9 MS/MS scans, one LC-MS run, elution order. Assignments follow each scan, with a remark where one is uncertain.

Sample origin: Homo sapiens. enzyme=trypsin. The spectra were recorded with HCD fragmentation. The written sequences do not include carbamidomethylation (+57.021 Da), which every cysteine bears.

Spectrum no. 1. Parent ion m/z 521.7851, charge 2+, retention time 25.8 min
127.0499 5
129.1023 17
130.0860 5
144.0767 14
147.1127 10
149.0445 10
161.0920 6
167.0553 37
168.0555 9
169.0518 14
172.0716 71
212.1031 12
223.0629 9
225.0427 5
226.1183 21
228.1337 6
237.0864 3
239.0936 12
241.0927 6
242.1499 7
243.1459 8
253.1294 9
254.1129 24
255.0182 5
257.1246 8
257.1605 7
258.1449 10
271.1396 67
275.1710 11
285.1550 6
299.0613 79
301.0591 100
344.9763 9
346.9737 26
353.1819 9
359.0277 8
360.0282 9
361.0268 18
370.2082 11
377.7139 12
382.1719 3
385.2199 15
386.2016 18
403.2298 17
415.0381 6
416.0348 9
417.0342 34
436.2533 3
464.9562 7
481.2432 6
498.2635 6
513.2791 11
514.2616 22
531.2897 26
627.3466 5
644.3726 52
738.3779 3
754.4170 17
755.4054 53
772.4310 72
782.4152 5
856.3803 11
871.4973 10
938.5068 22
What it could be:
#1 NGVQLQQQK (99%)
Matched peaks: y1 147.1127, y2 275.1710, y3 403.2298, y4 531.2897, y5 644.3726, y6 772.4310, y7 871.4973, y7(2+) 436.2533, b2 172.0716, b3 271.1396, y1-H2O 129.1023, y1-NH3 130.0860, y2-H2O 257.1605, y2-NH3 258.1449, y3-H2O 385.2199, y3-NH3 386.2016, y4-H2O 513.2791, y4-NH3 514.2616, y5-NH3 627.3466, y6-NH3 755.4054, b3-H2O 253.1294, b3-NH3 254.1129, b4-NH3 382.1719, a2 144.0767, a3 243.1459, int. VQ 228.1337, int. QL 242.1499, int. QQ 257.1246, int. GVQ 285.1550, int. QLQ 370.2082, int. QLQQ 498.2635

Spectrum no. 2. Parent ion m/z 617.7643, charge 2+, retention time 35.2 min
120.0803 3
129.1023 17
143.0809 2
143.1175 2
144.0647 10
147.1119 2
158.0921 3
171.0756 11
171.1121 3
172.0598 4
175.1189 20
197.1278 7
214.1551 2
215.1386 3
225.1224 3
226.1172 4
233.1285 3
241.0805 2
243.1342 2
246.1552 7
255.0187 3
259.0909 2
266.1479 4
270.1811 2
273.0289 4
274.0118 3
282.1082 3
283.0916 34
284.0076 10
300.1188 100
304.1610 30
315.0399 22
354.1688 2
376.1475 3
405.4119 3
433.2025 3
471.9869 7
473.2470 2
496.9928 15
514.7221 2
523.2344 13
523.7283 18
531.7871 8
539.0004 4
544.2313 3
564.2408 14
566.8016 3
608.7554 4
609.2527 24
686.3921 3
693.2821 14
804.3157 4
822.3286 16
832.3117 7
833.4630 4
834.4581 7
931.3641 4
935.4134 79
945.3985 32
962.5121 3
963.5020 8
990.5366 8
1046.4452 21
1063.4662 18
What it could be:
#1 [Acetyl]-EQLEEMEER (99%)
Matched peaks: y1 175.1189, y2 304.1610, y3 433.2025, y4 564.2408, y5 693.2821, y6 822.3286, y7 935.4134, y8 1063.4662, b1 172.0598, b2 300.1188, b7 931.3641, y1-NH3 158.0921, y6-H2O 804.3157, y8-NH3 1046.4452, y8-H2O(2+) 523.2344, y8-NH3(2+) 523.7283, b2-H2O 282.1082, b2-NH3 283.0916, a1 144.0647, p-H2O(2+) 608.7554, p-NH3(2+) 609.2527, int. LE-CO 215.1386, int. LE-H2O 225.1224, int. EE-H2O 241.0805, int. LE 243.1342, int. EE 259.0909

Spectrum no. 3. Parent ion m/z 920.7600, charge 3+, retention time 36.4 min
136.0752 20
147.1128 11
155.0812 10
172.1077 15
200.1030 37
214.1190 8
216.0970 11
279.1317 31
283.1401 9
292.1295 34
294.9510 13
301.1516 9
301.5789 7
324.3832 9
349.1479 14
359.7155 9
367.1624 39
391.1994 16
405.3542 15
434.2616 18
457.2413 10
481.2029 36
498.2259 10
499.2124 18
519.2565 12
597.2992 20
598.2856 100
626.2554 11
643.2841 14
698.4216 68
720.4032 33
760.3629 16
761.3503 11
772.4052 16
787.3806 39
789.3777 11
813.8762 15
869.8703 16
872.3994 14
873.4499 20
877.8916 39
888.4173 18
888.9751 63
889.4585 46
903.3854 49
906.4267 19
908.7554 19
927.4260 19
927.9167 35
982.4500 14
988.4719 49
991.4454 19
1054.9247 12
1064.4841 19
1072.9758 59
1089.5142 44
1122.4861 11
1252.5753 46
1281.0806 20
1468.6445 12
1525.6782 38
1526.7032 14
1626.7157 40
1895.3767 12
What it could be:
#1 QATTNVYQVQTGSEYTDTSNHSSLK via the M+1 peak (90%)
Matched peaks: y1 147.1128, y4 434.2616, y7 772.4052, y8 873.4499, y9 988.4719, y10 1089.5142, y11 1252.5753, y13 1468.6445, y14 1525.6782, y15 1626.7157, y15(2+) 813.8762, y16(2+) 877.8916, y17(2+) 927.4260, y18(2+) 991.4454, y19(2+) 1072.9758, b2 200.1030, b3 301.1516, b8 906.4267, y18-H2O(2+) 982.4500, y19-NH3(2+) 1064.4841, b3-H2O 283.1401, b5-H2O 498.2259, b5-NH3 499.2124, b6-H2O 597.2992, b6-NH3 598.2856, b7-H2O 760.3629, b7-NH3 761.3503, b8-H2O 888.4173, a2 172.1077, int. NV 214.1190, int. TN 216.0970, int. YQ 292.1295, int. VYQ 391.1994, int. QVQT 457.2413, int. YQVQ 519.2565, Y immonium 136.0752

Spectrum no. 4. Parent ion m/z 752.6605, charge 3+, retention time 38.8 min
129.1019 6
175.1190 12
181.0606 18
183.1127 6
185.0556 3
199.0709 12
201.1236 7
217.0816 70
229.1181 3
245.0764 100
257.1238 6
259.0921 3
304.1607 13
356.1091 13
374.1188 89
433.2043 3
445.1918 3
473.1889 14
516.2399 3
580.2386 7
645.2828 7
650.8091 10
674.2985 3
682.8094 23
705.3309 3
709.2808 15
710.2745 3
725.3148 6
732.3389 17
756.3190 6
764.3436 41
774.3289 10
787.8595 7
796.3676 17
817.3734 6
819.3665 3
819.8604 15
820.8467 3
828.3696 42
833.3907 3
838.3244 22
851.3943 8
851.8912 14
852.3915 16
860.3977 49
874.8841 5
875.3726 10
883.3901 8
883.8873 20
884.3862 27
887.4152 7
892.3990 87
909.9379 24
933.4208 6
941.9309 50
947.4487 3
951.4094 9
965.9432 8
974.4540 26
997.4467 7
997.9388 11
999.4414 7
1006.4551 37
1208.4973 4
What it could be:
#1 DEEVQQYREQLEEM[Oxidation]EER (99%)
Matched peaks: y1 175.1190, y2 304.1607, y3 433.2043, y4 580.2386, y5 709.2808, y6 838.3244, y7 951.4094, y10(2+) 682.8094, y11(2+) 764.3436, y12(2+) 828.3696, y13(2+) 892.3990, y14(2+) 941.9309, y15(2+) 1006.4551, b2 245.0764, b3 374.1188, b4 473.1889, y4-CH4SO 516.2399, y5-CH4SO 645.2828, y6-CH4SO 774.3289, y7-CH4SO 887.4152, y10-CH4SO(2+) 650.8091, y10-NH3(2+) 674.2985, y11-CH4SO(2+) 732.3389, y12-CH4SO(2+) 796.3676, y12-H2O(2+) 819.3665, y12-NH3(2+) 819.8604, y13-CH4SO(2+) 860.3977, y13-H2O(2+) 883.3901, y13-NH3(2+) 883.8873, y14-CH4SO(2+) 909.9379, y14-NH3(2+) 933.4208, y15-CH4SO(2+) 974.4540, y15-H2O(2+) 997.4467, y15-NH3(2+) 997.9388, b3-H2O 356.1091, a2 217.0816, a4 445.1918, int. EV-CO 201.1236, int. EV 229.1181, int. QQ 257.1238, int. EE 259.0921, y13-NH3(2+) 13C 884.3862

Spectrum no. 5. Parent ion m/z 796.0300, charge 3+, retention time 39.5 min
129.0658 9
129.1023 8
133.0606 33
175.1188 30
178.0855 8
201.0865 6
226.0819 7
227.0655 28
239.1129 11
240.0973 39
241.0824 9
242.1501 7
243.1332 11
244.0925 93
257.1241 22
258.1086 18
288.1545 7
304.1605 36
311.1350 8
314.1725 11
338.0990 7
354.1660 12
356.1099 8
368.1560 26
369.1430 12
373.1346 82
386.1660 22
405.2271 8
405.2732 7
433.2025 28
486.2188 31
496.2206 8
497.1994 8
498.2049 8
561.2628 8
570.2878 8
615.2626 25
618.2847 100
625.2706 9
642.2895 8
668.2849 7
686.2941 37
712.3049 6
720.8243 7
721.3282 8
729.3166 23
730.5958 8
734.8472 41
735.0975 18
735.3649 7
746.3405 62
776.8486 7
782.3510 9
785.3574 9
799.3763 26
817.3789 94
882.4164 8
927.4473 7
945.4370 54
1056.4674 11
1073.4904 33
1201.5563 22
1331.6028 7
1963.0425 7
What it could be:
#1 DQELEALQQ[Deamidated]EQQQAQGQEER (40%)
#2 DQELEALQQEQQQAQGQEER via the M+1 peak (35%)
#3 DQELEALQQEQ[Deamidated]QQAQGQEER (10%)
#4 DQELEALQ[Deamidated]QEQQQAQGQEER (5%)
Matched peaks for the first candidate: y1 175.1188, y2 304.1605, y3 433.2025, y4 561.2628, y5 618.2847, y6 746.3405, y7 817.3789, y8 945.4370, y9 1073.4904, y10 1201.5563, b2 244.0925, b3 373.1346, b4 486.2188, b5 615.2626, b6 686.2941, b7 799.3763, b8 927.4473, y6-NH3 729.3166, y13-H2O(2+) 785.3574, b2-H2O 226.0819, b2-NH3 227.0655, b3-NH3 356.1099, b6-H2O 668.2849, b7-NH3 782.3510, int. EA 201.0865, int. QE-H2O 240.0973, int. LQ 242.1501, int. EL 243.1332, int. QQ 257.1241, int. QE 258.1086, int. LEA 314.1725, int. EQQ-H2O 368.1560, int. EQQ 386.1660

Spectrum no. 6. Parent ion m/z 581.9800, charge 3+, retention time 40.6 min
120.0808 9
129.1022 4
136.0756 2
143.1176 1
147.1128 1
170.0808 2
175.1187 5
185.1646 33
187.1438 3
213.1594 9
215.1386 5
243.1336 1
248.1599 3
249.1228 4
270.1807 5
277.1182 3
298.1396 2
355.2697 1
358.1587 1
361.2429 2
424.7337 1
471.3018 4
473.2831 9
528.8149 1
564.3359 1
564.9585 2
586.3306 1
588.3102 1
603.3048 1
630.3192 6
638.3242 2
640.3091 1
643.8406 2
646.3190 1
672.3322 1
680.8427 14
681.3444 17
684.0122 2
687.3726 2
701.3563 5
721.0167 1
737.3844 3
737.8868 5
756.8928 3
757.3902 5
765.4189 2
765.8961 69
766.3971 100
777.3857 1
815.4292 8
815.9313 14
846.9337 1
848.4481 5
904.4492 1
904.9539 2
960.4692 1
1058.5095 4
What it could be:
#1 LVGLTGTREEVDQVAR via the M+1 peak (75%)
#2 LVGLTGTREEVDQ[Deamidated]VAR (10%)
Matched peaks for the first candidate: y1 175.1187, y4 473.2831, y5 588.3102, y6 687.3726, y11(2+) 630.3192, y12(2+) 680.8427, y13(2+) 737.3844, y14(2+) 765.8961, y15(2+) 815.4292, b2 213.1594, b3 270.1807, y12-NH3(2+) 672.3322, y14-H2O(2+) 756.8928, a2 185.1646, int. LT-CO 187.1438, int. LT 215.1386, int. EEV 358.1587, y12(2+) 13C 681.3444, y13(2+) 13C 737.8868, y14-H2O(2+) 13C 757.3902, y14(2+) 13C 766.3971, y15(2+) 13C 815.9313

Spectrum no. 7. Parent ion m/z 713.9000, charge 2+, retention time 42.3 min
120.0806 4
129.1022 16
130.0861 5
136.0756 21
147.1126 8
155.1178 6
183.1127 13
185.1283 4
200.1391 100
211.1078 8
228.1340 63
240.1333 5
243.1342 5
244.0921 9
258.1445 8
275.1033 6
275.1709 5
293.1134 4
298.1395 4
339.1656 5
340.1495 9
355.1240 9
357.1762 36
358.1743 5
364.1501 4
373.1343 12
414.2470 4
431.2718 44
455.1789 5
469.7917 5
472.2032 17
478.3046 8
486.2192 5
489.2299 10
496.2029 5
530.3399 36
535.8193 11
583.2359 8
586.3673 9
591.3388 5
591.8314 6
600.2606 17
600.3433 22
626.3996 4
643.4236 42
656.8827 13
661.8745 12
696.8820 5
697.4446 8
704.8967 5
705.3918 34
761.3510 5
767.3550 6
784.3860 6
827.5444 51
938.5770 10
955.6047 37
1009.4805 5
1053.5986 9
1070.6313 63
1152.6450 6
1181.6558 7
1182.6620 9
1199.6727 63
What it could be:
#1 NLEDQIALVRQK (99%)
Matched peaks: y1 147.1126, y2 275.1709, y3 431.2718, y4 530.3399, y5 643.4236, y7 827.5444, y8 955.6047, y8(2+) 478.3046, y9 1070.6313, y9(2+) 535.8193, y10 1199.6727, y10(2+) 600.3433, y11(2+) 656.8827, b2 228.1340, b3 357.1762, b4 472.2032, b5 600.2606, b7 784.3860, b10 1152.6450, y1-H2O 129.1022, y1-NH3 130.0861, y2-NH3 258.1445, y3-NH3 414.2470, y5-NH3 626.3996, y8-NH3 938.5770, y8-NH3(2+) 469.7917, y9-NH3 1053.5986, y10-H2O 1181.6558, y10-H2O(2+) 591.3388, y10-NH3(2+) 591.8314, b2-NH3 211.1078, b3-H2O 339.1656, b3-NH3 340.1495, b4-NH3 455.1789, b5-NH3 583.2359, b7-NH3 767.3550, a2 200.1391, p-H2O(2+) 704.8967, p-NH3(2+) 705.3918, int. IA 185.1283, int. LE 243.1342, int. DQ 244.0921, int. EDQ-H2O 355.1240, int. EDQ 373.1343, int. LEDQ 486.2192, y10-H2O 13C 1182.6620

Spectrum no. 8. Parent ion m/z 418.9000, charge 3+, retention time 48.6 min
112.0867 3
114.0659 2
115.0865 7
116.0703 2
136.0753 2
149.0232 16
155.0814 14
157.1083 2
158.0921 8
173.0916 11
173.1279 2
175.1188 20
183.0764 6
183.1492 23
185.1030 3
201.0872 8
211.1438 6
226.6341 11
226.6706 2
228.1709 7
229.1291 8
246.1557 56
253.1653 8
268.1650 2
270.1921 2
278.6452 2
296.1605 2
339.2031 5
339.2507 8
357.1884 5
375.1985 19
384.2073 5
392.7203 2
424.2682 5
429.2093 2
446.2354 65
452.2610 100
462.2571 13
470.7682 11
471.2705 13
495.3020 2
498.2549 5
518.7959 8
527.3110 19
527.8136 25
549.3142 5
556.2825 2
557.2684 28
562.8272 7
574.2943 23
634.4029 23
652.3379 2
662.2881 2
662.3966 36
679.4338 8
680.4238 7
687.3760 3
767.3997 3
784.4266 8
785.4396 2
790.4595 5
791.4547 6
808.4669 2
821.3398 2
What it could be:
#1 EALRPLQAEAR via the M+1 peak (90%)
Matched peaks: y1 175.1188, y2 246.1557, y3 375.1985, y4 446.2354, y5 574.2943, y6 687.3760, y7 784.4266, y7(2+) 392.7203, y8(2+) 470.7682, y9(2+) 527.3110, y10(2+) 562.8272, b2 201.0872, b7 808.4669, y1-H2O 157.1083, y1-NH3 158.0921, y2-NH3 229.1291, y3-H2O 357.1884, y4-NH3 429.2093, y5-H2O 556.2825, y5-NH3 557.2684, y5-H2O(2+) 278.6452, y7-NH3 767.3997, y7-NH3(2+) 384.2073, y8-NH3(2+) 462.2571, y9-NH3(2+) 518.7959, b2-H2O 183.0764, b3-H2O 296.1605, b4-H2O 452.2610, b4-H2O(2+) 226.6341, b5-H2O 549.3142, b6-H2O 662.3966, b7-H2O 790.4595, a2 173.0916, int. PL-CO 183.1492, int. PL 211.1438, int. LR 270.1921, int. PLQ 339.2031, int. RPLQ 495.3020, R-NH3 immonium 112.0867, y8(2+) 13C 471.2705, y9(2+) 13C 527.8136

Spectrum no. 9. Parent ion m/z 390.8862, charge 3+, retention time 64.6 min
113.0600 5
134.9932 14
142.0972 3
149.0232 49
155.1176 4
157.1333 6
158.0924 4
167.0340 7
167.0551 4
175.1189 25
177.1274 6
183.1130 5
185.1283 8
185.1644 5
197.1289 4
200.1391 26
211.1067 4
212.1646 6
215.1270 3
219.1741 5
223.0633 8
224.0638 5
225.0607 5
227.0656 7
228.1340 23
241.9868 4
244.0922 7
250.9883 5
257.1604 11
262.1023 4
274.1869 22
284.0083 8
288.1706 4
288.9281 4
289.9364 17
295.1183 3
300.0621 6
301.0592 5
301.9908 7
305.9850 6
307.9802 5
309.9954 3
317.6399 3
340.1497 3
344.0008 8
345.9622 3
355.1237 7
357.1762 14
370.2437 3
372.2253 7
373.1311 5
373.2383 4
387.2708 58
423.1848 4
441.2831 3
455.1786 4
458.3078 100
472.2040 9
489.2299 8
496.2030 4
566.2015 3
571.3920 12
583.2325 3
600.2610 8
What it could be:
#1 NLEDQIALVR (99%)
Matched peaks: y1 175.1189, y2 274.1869, y3 387.2708, y4 458.3078, y5 571.3920, b2 228.1340, b3 357.1762, b4 472.2040, b5 600.2610, y1-NH3 158.0924, y2-NH3 257.1604, y3-NH3 370.2437, y4-NH3 441.2831, b2-NH3 211.1067, b3-NH3 340.1497, b4-NH3 455.1786, b5-NH3 583.2325, a2 200.1391, int. IA-CO 157.1333, int. IA 185.1283, int. DQ 244.0922